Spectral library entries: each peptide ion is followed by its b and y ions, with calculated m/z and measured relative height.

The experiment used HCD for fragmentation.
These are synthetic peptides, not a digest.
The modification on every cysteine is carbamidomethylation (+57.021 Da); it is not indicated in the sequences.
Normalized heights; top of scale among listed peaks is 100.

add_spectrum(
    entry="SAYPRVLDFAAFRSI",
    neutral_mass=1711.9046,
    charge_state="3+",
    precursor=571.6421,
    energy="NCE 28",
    peakList={132.1019: (3, "y1"), 159.0764: (12, "b2"), 219.1339: (2, "y2"), 297.1739: (5, "y5 2+"), 322.1397: (6, "b3"), 332.6925: (2, "y6 2+"), 375.2350: (4, "y3"), 406.2267: (2, "y7 2+"), 451.7402: (3, "b8 2+"), 522.3035: (27, "y4"), 525.2744: (4, "b9 2+"), 560.7929: (2, "b10 2+"), 593.3406: (55, "y5"), 647.8669: (1, "y11 2+"), 664.3777: (23, "y6"), 674.3621: (3, "b6"), 696.3933: (100, "y12 2+"), 747.8962: (2, "b13 2+"), 777.9250: (59, "y13 2+"), 787.4461: (2, "b7"), 811.4461: (9, "y7"), 813.4435: (6, "y14 2+"), 902.4730: (25, "b8"), 926.4730: (6, "y8"), 1049.5415: (11, "b9"), 1120.5786: (4, "b10")}
)

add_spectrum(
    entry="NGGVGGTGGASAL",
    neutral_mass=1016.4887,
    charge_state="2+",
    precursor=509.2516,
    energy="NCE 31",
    peakList={132.1019: (100, "y1"), 172.0717: (3, "b2"), 203.1390: (42, "y2"), 229.0931: (21, "b3"), 290.1711: (7, "y3"), 328.1616: (30, "b4"), 385.1830: (9, "b5"), 418.2296: (2, "y5"), 475.2511: (4, "y6"), 543.2521: (3, "b7"), 657.2951: (4, "b9"), 690.3417: (8, "y9"), 728.3322: (6, "b10"), 815.3642: (15, "b11"), 886.4013: (14, "b12")}
)

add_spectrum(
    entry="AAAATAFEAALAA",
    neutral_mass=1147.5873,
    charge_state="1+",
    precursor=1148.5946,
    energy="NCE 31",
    peakList={214.1186: (20, "b3"), 285.1557: (27, "b4"), 386.2034: (43, "b5"), 457.2405: (55, "b6"), 604.3090: (33, "b7"), 733.3515: (100, "b8"), 804.3887: (99, "b9"), 875.4258: (48, "b10")}
)

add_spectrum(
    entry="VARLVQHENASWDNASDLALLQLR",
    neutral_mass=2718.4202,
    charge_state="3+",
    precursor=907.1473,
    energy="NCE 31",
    peakList={171.1128: (7, "b2"), 175.1190: (27, "y1"), 288.2030: (14, "y2"), 327.2139: (12, "b3"), 402.7456: (24, "b7 2+"), 416.2616: (18, "y3"), 440.2980: (5, "b4"), 467.2669: (48, "b8 2+"), 524.2883: (100, "b9 2+"), 529.3456: (29, "y4"), 539.3664: (37, "b5"), 559.8069: (75, "b10 2+"), 603.3229: (50, "b11 2+"), 642.4297: (32, "y5"), 667.4250: (68, "b6"), 696.3625: (8, "b12 2+"), 713.4669: (48, "y6"), 753.8760: (55, "b13 2+"), 804.4839: (31, "b7"), 810.8975: (32, "b14 2+"), 826.5509: (60, "y7"), 846.4161: (33, "b15 2+"), 889.9321: (5, "b16 2+"), 933.5265: (24, "b8"), 941.5778: (36, "y8"), 947.4456: (25, "b17 2+"), 1003.9875: (8, "b18 2+"), 1027.0085: (7, "y18 2+"), 1028.6099: (86, "y9"), 1039.5061: (11, "b19 2+"), 1047.5695: (14, "b9"), 1099.6470: (35, "y10"), 1118.6066: (14, "b10"), 1205.6385: (17, "b11"), 1213.6899: (45, "y11"), 1310.6831: (5, "y23 2+"), 1328.7168: (44, "y12"), 1506.7448: (5, "b13"), 1514.7961: (21, "y13"), 1601.8282: (13, "y14"), 1672.8654: (5, "y15"), 1786.9082: (6, "y16")}
)

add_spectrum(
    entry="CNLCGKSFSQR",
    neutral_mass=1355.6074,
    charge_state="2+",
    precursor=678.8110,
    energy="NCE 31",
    peakList={175.1190: (16, "y1"), 275.0808: (79, "b2"), 388.1649: (42, "b3"), 390.2096: (14, "y3"), 485.2322: (30, "y8 2+"), 537.2780: (13, "y4"), 541.7742: (18, "y9 2+"), 548.1956: (5, "b4"), 598.7957: (13, "y10 2+"), 624.3100: (70, "y5"), 752.4050: (16, "y6"), 809.4265: (82, "y7"), 969.4571: (100, "y8"), 1082.5411: (32, "y9")}
)

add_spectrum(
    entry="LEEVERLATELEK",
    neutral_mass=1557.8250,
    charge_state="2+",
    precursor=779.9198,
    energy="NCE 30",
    peakList={147.1128: (55, "y1"), 243.1339: (36, "b2"), 276.1554: (38, "y2"), 372.1765: (15, "b3"), 389.2395: (29, "y3"), 435.2400: (1, "b7 2+"), 470.7585: (4, "b8 2+"), 471.2449: (2, "b4"), 480.2797: (3, "y8 2+"), 518.2820: (8, "y4"), 521.2824: (7, "b9 2+"), 585.8037: (15, "b10 2+"), 594.3351: (14, "y10 2+"), 600.2875: (1, "b5"), 619.3297: (16, "y5"), 642.3457: (3, "b11 2+"), 658.8564: (38, "y11 2+"), 690.3668: (7, "y6"), 706.8670: (4, "b12 2+"), 723.3777: (16, "y12 2+"), 756.3887: (11, "b6"), 803.4509: (5, "y7"), 869.4727: (9, "b7"), 940.5098: (23, "b8"), 959.5520: (9, "y8"), 1041.5575: (19, "b9"), 1088.5946: (8, "y9"), 1170.6001: (100, "b10"), 1187.6631: (7, "y10"), 1283.6842: (49, "b11"), 1316.7056: (12, "y11"), 1412.7268: (56, "b12"), 1445.7482: (2, "y12")}
)

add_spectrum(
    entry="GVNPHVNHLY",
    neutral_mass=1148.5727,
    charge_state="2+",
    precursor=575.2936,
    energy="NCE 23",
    peakList={136.0737: (4, "imm. Y"), 157.0972: (10, "b2"), 182.0812: (5, "y1"), 271.1401: (19, "b3"), 295.1652: (13, "y2"), 391.7008: (12, "y6 2+"), 428.2146: (42, "b8 2+"), 432.2242: (4, "y3"), 440.2272: (28, "y7 2+"), 484.7567: (100, "b9 2+"), 497.2487: (49, "y8 2+"), 505.2518: (5, "b5"), 546.2671: (8, "y4"), 604.3202: (6, "b6"), 645.3355: (5, "y5"), 718.3631: (4, "b7"), 782.3944: (5, "y6"), 855.4220: (34, "b8"), 879.4471: (46, "y7"), 993.4901: (9, "y8")}
)

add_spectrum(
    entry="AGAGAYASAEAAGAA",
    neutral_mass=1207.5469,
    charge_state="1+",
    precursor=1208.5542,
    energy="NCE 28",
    peakList={491.2249: (69, "b6"), 562.2620: (63, "b7"), 649.2940: (31, "b8"), 720.3311: (45, "b9"), 849.3737: (100, "b10"), 920.4108: (86, "b11"), 991.4479: (74, "b12"), 1048.4694: (34, "b13"), 1119.5065: (42, "b14")}
)